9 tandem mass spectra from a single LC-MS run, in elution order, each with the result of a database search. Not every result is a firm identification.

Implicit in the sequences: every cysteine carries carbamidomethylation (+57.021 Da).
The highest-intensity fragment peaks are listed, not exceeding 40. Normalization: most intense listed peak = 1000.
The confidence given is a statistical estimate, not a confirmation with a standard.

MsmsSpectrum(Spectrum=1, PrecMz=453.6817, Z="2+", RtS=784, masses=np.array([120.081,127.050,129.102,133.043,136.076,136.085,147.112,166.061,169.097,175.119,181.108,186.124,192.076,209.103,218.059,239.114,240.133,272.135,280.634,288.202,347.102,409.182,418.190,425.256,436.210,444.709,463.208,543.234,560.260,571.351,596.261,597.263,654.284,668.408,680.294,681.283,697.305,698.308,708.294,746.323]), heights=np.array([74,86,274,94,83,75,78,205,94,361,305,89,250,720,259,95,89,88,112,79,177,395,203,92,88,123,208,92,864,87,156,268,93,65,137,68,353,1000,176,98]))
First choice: CGEPGACR
Match probability: 0.99
Elemental formula: C33H55N13O13S2 | Explained intensity: 27% | Cleavages seen: 5 of 7 | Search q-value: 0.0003 | Neutral mass: 905.349 Da | Residues whose order the peaks leave open: G5-C7
Peak identities: 175.119 = y1 +R, 463.208 = y4 +GAC, 560.260 = y5 +P, 280.634 = y5²⁺, 746.323 = y7 +GE, 218.059 = b2 +CG, 347.102 = b3 +E, 543.234 = y5-NH3, 133.043 = a1

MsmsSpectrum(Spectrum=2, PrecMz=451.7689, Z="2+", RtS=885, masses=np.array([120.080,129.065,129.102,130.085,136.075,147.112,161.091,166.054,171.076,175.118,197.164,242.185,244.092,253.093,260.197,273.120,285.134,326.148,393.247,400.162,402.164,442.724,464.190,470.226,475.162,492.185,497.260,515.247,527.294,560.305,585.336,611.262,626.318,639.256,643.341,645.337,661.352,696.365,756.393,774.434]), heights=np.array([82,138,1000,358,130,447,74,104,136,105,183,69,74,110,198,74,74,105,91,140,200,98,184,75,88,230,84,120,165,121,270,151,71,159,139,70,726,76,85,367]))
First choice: KITGNELK
Match probability: 0.99
Elemental formula: C39H71N11O13 | Explained intensity: 53% | Cleavages seen: 5 of 7 | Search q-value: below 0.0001 | Neutral mass: 901.523 Da | Residues whose order the peaks leave open: G4-E6
Peak identities: 147.112 = y1 +K, 260.197 = y2 +L, 560.305 = y5 +GNE, 661.352 = y6 +T, 774.434 = y7 +I, 242.185 = b2 +KI, 643.341 = b6, 129.102 = y1-H2O, 130.085 = y1-NH3, 626.318 = b6-NH3, 273.120 = int TGN, 402.164 = int TGNE

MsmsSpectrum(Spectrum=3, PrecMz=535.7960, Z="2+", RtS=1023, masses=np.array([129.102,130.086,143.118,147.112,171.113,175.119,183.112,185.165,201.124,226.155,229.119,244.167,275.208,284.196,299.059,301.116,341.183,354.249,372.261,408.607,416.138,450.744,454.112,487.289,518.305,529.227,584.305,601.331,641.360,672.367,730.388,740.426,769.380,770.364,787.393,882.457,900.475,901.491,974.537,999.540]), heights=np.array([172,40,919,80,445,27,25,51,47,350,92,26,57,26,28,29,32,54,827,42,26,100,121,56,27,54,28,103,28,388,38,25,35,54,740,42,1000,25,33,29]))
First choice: AVLDANDPKK
Match probability: 0.99
Elemental formula: C46H79N13O16 | Explained intensity: 91% | Cleavages seen: 9 of 9 | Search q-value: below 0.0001 | Neutral mass: 1069.577 Da | Residues whose order the peaks leave open: none
Peak identities: 147.112 = y1 +K, 275.208 = y2 +K, 372.261 = y3 +P, 487.289 = y4 +D, 601.331 = y5 +N, 672.367 = y6 +A, 787.393 = y7 +D, 900.475 = y8 +L, 450.744 = y8²⁺, 999.540 = y9 +V, 171.113 = b2 +AV, 284.196 = b3 +L, 584.305 = b6 +DAN, 129.102 = y1-H2O, 130.086 = y1-NH3, 354.249 = y3-H2O, 769.380 = y7-H2O, 770.364 = y7-NH3, 143.118 = a2, 201.124 = int LD-CO, 226.155 = int PK, 229.119 = int LD, 301.116 = int DAN, 341.183 = int DPK, 416.138 = int DAND

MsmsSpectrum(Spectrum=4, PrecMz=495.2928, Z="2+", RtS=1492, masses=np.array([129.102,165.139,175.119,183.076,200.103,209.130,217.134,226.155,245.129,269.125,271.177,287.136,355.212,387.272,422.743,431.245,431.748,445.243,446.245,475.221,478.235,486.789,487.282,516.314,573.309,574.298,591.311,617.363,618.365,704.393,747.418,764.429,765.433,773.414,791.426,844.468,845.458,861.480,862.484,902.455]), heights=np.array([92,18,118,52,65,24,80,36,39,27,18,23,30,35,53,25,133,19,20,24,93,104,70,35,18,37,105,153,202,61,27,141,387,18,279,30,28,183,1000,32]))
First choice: KPFTEVIR
Match probability: 0.99
Elemental formula: C46H76N12O12 | Explained intensity: 21% | Cleavages seen: 6 of 7 | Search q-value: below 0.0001 | Neutral mass: 988.571 Da | Residues whose order the peaks leave open: V6-I7
Peak identities: 175.119 = y1 +R, 387.272 = y3 +VI, 516.314 = y4 +E, 617.363 = y5 +T, 764.429 = y6 +F, 861.480 = y7 +P, 431.245 = y7²⁺, 226.155 = b2 +KP, 271.177 = y2-NH3, 209.130 = b2-NH3, 355.212 = b3-H2O, 475.221 = int PFTE

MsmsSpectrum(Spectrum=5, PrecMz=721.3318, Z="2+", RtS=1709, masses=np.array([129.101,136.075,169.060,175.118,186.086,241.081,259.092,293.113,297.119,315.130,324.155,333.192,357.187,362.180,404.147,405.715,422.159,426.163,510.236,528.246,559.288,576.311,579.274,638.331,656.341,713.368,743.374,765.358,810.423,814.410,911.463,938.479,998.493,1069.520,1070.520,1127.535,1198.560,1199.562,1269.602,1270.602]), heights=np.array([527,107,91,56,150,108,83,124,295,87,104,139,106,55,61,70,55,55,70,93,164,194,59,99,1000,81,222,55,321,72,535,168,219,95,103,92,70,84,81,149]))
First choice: EGQESPASPPEWK
Match probability: 0.99
Elemental formula: C63H92N16O23 | Explained intensity: 63% | Cleavages seen: 8 of 12 | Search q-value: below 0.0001 | Neutral mass: 1440.649 Da | Residues whose order the peaks leave open: E1-Q3, P10-E11, W12-K13
Peak identities: 333.192 = y2 +WK, 559.288 = y4 +PE, 656.341 = y5 +P, 743.374 = y6 +S, 814.410 = y7 +A, 911.463 = y8 +P, 998.493 = y9 +S, 1127.535 = y10 +E, 315.130 = b3 +EGQ, 129.101 = y1-H2O, 638.331 = y5-H2O, 169.060 = b2-H2O, 297.119 = b3-H2O, 426.163 = b4-H2O, 186.086 = int GQ, 324.155 = int PPE, 510.236 = int PPEW, 579.274 = int PASPPE
Another precursor seems to contribute: IKEEYEVAEMGAPHGSASVR (3+), giving 175.118 = y1, 576.311 = y6, 713.368 = y7, 810.423 = y8, 938.479 = y10, 1069.520 = y11, 1198.560 = y12, 1269.602 = y13

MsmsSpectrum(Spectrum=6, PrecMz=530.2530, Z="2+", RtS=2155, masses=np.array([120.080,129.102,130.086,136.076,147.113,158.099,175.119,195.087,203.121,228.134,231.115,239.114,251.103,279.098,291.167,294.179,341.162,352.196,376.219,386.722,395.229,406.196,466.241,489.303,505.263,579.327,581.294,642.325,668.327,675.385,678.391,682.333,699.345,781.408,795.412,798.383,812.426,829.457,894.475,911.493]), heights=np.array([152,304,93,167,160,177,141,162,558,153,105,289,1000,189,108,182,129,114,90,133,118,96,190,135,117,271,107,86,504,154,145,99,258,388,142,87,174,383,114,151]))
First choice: DYLSADTFK
Match probability: 0.99
Elemental formula: C48H70N10O17 | Explained intensity: 41% | Cleavages seen: 6 of 8 | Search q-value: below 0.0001 | Neutral mass: 1058.491 Da | Residues whose order the peaks leave open: D1-Y2, A5-D6
Peak identities: 147.113 = y1 +K, 294.179 = y2 +F, 395.229 = y3 +T, 581.294 = y5 +AD, 668.327 = y6 +S, 781.408 = y7 +L, 279.098 = b2 +DY, 129.102 = y1-H2O, 130.086 = y1-NH3, 251.103 = a2, 120.080 = Imm-F, 136.076 = Imm-Y

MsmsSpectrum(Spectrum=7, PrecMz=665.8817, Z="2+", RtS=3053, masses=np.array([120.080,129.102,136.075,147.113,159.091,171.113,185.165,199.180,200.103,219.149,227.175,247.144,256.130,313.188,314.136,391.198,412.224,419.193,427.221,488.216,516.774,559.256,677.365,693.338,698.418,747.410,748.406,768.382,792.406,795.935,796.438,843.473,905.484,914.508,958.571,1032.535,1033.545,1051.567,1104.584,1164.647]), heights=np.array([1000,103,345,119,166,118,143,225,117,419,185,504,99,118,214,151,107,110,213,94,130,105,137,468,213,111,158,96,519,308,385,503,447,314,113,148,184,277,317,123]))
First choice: LLAQLVSALCSR
Match probability: 0.90
Elemental formula: C57H103N17O17S | Explained intensity: 26% | Cleavages seen: 5 of 11 | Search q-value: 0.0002 | Neutral mass: 1329.749 Da | Residues whose order the peaks leave open: S7-R12
Peak identities: 693.338 = y6, 792.406 = y7 +V, 905.484 = y8 +L, 1033.545 = y9 +Q, 1104.584 = y10 +A, 227.175 = b2 +LL, 199.180 = a2, 313.188 = int LAQ

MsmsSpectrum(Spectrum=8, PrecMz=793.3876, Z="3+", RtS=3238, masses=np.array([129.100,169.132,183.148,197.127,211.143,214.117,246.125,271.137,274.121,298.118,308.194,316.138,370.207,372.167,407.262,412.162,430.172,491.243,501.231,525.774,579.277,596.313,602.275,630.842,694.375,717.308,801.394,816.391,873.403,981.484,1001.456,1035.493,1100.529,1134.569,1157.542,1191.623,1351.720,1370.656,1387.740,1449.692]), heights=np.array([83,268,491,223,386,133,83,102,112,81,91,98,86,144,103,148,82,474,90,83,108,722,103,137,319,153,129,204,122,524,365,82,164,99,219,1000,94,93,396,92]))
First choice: EWNILCITDVVYNHTATNSK
Match probability: 0.60
Neutral mass: 2377.141 Da
Peak identities: 1035.493 = y9, 1134.569 = y10 +V, 1449.692 = y13 +TDV, 430.172 = b3 +EWN, 298.118 = b2-H2O, 412.162 = b3-H2O

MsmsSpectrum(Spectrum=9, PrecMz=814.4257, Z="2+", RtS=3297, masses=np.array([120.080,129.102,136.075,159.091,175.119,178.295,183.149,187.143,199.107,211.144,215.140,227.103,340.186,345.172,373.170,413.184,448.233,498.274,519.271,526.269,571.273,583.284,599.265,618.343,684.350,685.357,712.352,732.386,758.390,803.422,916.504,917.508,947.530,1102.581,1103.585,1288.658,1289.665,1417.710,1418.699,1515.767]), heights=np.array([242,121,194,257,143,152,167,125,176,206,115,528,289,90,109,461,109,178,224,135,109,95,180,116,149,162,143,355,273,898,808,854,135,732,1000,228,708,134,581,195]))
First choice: IPEWWLANVACLR
Match probability: 0.99
Elemental formula: C76H114N20O18S | Explained intensity: 71% | Cleavages seen: 10 of 12 | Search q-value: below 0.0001 | Neutral mass: 1626.837 Da | Residues whose order the peaks leave open: I1-P2, C11-L12
Peak identities: 175.119 = y1 +R, 448.233 = y3 +CL, 519.271 = y4 +A, 618.343 = y5 +V, 732.386 = y6 +N, 803.422 = y7 +A, 916.504 = y8 +L, 1102.581 = y9 +W, 1288.658 = y10 +W, 1417.710 = y11 +E, 211.144 = b2 +IP, 340.186 = b3 +E, 526.269 = b4 +W, 712.352 = b5 +W, 183.149 = a2, 498.274 = a4, 684.350 = a5, 199.107 = int PE-CO, 227.103 = int PE, 413.184 = int PEW, 599.265 = int PEWW, 159.091 = Imm-W, 917.508 = y8 isotope, 1103.585 = y9 isotope

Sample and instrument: Sample source (organism): Mus musculus. FASP digestion with trypsin, immunoaffinity enrichment of carbamyl-lysine peptides with a pan-anti-carbamyl lysine antibody, desalting; nanoLC C18 reversed-phase on an Orbitrap Fusion Lumos, data-dependent acquisition with HCD fragmentation. Sample conditions: material: liver; extract: carbamyl-lysine peptide immunoenrichment. The digesting enzyme was trypsin. Fragment spectra were generated by HCD and measured on Orbitrap Fusion Lumos.